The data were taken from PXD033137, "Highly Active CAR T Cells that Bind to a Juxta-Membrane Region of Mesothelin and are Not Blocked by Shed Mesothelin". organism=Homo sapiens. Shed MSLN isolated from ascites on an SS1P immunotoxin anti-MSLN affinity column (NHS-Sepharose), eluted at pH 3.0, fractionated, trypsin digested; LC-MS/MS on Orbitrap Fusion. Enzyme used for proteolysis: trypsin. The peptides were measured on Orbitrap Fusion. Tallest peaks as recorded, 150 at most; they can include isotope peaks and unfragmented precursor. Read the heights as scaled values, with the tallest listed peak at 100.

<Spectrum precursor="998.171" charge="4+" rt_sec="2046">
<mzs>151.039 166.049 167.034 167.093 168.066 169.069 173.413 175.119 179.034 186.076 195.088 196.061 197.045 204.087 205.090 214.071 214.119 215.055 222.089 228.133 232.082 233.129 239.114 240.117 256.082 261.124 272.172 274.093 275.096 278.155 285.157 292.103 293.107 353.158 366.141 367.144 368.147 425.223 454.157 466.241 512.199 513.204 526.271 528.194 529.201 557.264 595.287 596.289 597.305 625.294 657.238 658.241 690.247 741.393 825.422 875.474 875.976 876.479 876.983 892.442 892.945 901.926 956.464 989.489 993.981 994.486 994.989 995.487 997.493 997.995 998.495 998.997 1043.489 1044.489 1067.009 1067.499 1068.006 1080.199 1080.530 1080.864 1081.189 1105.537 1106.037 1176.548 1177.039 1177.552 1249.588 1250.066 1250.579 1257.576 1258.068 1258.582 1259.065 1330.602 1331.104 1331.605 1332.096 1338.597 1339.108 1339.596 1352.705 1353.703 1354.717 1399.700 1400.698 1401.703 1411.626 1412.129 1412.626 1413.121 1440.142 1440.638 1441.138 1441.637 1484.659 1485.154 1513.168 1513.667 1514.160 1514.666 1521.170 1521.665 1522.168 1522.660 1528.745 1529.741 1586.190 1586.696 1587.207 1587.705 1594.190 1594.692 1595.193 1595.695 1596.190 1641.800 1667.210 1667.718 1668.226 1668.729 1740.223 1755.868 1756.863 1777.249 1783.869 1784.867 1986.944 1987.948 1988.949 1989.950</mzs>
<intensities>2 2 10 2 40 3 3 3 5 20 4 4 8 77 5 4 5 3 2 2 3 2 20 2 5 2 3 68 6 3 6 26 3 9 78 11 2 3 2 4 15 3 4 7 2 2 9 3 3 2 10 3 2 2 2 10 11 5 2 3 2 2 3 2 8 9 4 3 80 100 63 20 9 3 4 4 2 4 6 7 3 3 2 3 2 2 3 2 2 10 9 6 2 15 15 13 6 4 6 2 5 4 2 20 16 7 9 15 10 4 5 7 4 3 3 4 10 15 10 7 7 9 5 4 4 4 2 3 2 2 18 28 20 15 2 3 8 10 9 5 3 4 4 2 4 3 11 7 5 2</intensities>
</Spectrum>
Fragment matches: 366.14 -> HexHexNAc oxonium, 204.09 -> HexNAc oxonium, 274.09 -> NeuAc-H2O oxonium, 168.07 -> HexNAc-2H2O oxonium, 292.10 -> NeuAc oxonium, 186.08 -> HexNAc-H2O oxonium, 512.20 -> HexHexNAcFuc oxonium, 1986.94 -> Y1+, 367.14 -> HexHexNAc oxonium iso1, 657.24 -> HexHexNAcNeuAc oxonium, 1257.58 -> Y4++, 1258.07 -> Y4++ iso1, 994.49 -> Y1++ iso1, 1043.49 -> y9+, 993.98 -> Y1++, 528.19 -> Hex2HexNAc oxonium, 1987.95 -> Y1+ iso1, 275.10 -> NeuAc-H2O oxonium iso1, 1339.11 -> Y5++ iso1, 205.09 -> HexNAc oxonium iso1, 1988.95 -> Y1+ iso2, 214.12 -> internal NV, 994.99 -> Y1++ iso2, 526.27 -> y4+, 1067.01 -> Y1+Fuc++, 1338.60 -> Y5++, 1783.87 -> Y0+, 1784.87 -> Y0+ iso1, 1044.49 -> y9+ iso1, 597.31 -> y5+, 1176.55 -> Y3++, 425.22 -> y3+, 293.11 -> NeuAc oxonium iso1, 513.20 -> HexHexNAcFuc oxonium iso1, 278.16 -> y2+, 169.07 -> HexNAc-2H2O oxonium iso1, 658.24 -> HexHexNAcNeuAc oxonium iso1, 892.44 -> Y0++, 956.46 -> y8+, 995.49 -> Y1++ iso3, 892.95 -> Y0++ iso1, 1989.95 -> Y1+ iso3, 625.29 -> b6-NH3+, 741.39 -> b7+, 261.12 -> y2-NH3+, 825.42 -> y7+, 529.20 -> Hex2HexNAc oxonium iso1, 368.15 -> HexHexNAc oxonium iso2
Candidate sequences: {"ALSQQNVSMDLATFMK carrying about 2206 Da of N-glycan of unsettled composition": "very likely, 90%"}